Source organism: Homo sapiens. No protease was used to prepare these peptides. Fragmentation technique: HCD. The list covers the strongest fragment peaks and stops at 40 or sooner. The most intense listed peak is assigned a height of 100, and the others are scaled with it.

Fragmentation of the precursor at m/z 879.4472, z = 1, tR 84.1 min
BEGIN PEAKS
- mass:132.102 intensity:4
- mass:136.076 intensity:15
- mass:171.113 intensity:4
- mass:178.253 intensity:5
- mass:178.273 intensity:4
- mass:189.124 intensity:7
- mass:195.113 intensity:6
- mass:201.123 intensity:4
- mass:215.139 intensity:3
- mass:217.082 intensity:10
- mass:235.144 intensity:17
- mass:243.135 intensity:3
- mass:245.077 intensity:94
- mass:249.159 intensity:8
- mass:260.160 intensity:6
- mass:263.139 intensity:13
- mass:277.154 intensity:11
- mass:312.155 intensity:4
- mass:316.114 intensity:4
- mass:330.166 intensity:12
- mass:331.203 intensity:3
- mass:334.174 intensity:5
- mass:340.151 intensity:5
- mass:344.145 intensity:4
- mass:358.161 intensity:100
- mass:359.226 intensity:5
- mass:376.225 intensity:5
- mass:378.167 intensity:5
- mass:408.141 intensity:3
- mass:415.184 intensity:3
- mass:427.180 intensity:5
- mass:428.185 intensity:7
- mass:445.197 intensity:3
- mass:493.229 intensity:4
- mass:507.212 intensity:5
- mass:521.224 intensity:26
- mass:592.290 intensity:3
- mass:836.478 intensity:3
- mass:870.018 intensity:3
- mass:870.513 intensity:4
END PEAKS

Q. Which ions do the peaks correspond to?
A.
132.102  y(1)
189.124  y(2)
260.160  y(3)
359.226  y(4)
245.077  b(2)
358.161  b(3)
521.224  b(4)
171.113  y(2)-H2O
217.082  a(2)
330.166  a(3)
493.229  a(4)
215.139  int. EI-CO
235.144  int. YV-CO
243.135  int. EI
249.159  int. IY-CO
263.139  int. YV
277.154  int. IY
334.174  int. YVA
376.225  int. IYV
136.076  imm. Y

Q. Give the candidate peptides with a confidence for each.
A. DEIYVAGL
Confidence in the match: firm, 99%
Lower-ranked matches: n/a

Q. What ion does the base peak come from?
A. mz=358.161; ion=b(3); description=the first 3 residues (DEI), charge 1+